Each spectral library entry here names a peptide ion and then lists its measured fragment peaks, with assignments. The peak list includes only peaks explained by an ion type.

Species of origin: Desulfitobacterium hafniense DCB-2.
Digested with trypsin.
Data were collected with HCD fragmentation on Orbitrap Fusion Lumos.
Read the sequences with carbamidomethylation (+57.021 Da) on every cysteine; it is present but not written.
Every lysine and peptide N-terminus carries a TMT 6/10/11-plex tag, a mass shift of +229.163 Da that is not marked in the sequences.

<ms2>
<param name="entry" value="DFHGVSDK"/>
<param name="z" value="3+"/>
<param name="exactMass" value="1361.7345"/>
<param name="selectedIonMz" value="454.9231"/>
<mzs>110.072 120.082 230.172 285.137 315.169 343.680 345.201 376.280 464.276 491.308 492.271 578.341 629.331 677.410 686.353 734.433</mzs>
<intensities>100 12 31 5 45 27 45 30 7 12 98 47 6 9 9 22</intensities>
<ann>"imm H" "imm F" "whole tag" "internal-FH" "b3++" "b4++" "b1" "y1" "a2" "y2" "b2" "y3" "b3" "y4" "b4" "y5"</ann>
</ms2>
Assignment confidence: 0.99

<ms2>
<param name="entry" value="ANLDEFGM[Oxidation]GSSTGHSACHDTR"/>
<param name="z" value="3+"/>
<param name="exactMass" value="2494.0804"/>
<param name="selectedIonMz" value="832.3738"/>
<mzs>110.072 120.082 175.120 230.172 276.169 301.211 415.255 643.367 744.413 759.325 772.412 846.358 976.502 983.417 1040.439 1141.490</mzs>
<intensities>54 37 41 24 100 28 27 94 23 28 85 68 67 24 22 24</intensities>
<ann>"imm H" "imm F" "y1" "whole tag" "y2" "b1" "b2" "b4" "a5" "y6" "b5" "y7" "b7" "y8" "y9" "y10"</ann>
</ms2>
Assignment confidence: 0.99

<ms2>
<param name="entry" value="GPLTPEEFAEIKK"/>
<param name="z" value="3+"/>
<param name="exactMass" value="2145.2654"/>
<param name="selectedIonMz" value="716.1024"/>
<mzs>120.082 227.104 230.172 259.199 287.194 356.148 376.279 423.816 469.338 488.339 497.332 570.387 597.393 597.892 598.381 733.539 774.960 775.463 824.477 846.626 925.526 953.520 975.666 1046.705 1548.913</mzs>
<intensities>17 16 100 11 33 17 27 12 24 11 39 18 9 9 59 20 34 39 20 17 8 24 14 23 34</intensities>
<ann>"imm F" "internal-PE" "whole tag" "a1" "b1" "internal-PEE" "y1" "y3++" "a3" "y4++" "b3" "a4" "y6++" "y6++ 13C" "b4" "y2" "y9++" "y9++ 13C" "b6" "y3" "a7" "b7" "y4" "y5" "y9"</ann>
</ms2>
Assignment confidence: 0.99